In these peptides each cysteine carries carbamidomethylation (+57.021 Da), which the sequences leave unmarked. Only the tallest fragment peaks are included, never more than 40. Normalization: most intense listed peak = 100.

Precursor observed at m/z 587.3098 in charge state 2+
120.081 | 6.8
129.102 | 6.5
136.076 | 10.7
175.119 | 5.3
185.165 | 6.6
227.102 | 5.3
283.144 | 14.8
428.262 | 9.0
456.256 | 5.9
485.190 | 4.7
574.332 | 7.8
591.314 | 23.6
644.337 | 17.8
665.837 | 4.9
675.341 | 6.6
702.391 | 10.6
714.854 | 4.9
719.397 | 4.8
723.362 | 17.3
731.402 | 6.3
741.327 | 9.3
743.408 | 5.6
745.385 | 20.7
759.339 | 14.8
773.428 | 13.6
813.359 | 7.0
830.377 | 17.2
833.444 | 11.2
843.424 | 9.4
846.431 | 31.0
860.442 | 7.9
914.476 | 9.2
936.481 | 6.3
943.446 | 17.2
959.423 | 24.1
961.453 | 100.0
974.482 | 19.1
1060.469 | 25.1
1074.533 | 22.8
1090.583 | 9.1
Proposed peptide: VLDTTSEGPVR
Match confidence: 99%
Modifications: none | Chemical formula: C49H84N14O19 | Error: +1.1 ppm | Share of listed intensity explained: 41% | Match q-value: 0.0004 | Order not fixed by the main ion series: S6-E7, G8-V10
What each peak is:
120.081 | 6.8 [unknown]
129.102 | 6.5 [unknown]
136.076 | 10.7 [unknown]
175.119 | 5.3 [y1]
185.165 | 6.6 [a2]
227.102 | 5.3 [unknown]
283.144 | 14.8 [unknown]
428.262 | 9.0 [y4]
456.256 | 5.9 [unknown]
485.190 | 4.7 [unknown]
574.332 | 7.8 [unknown]
591.314 | 23.6 [unknown]
644.337 | 17.8 [y6]
665.837 | 4.9 [unknown]
675.341 | 6.6 [unknown]
702.391 | 10.6 [unknown]
714.854 | 4.9 [unknown]
719.397 | 4.8 [unknown]
723.362 | 17.3 [unknown]
731.402 | 6.3 [unknown]
741.327 | 9.3 [unknown]
743.408 | 5.6 [unknown]
745.385 | 20.7 [y7]
759.339 | 14.8 [unknown]
773.428 | 13.6 [unknown]
813.359 | 7.0 [unknown]
830.377 | 17.2 [unknown]
833.444 | 11.2 [unknown]
843.424 | 9.4 [unknown]
846.431 | 31.0 [y8]
860.442 | 7.9 [unknown]
914.476 | 9.2 [unknown]
936.481 | 6.3 [unknown]
943.446 | 17.2 [y9-H2O]
959.423 | 24.1 [unknown]
961.453 | 100.0 [y9]
974.482 | 19.1 [unknown]
1060.469 | 25.1 [unknown]
1074.533 | 22.8 [y10]
1090.583 | 9.1 [unknown]

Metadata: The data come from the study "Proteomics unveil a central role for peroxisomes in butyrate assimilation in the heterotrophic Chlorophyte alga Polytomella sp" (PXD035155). Source species: Polytomella sp. SAG 198.80. Sample conditions: strain: SAG 198.80; material: cells; medium: HAP medium with acetate (1 gC/L); time: exponential growth phase. Digested with trypsin. MS/MS acquired on Q Exactive HF.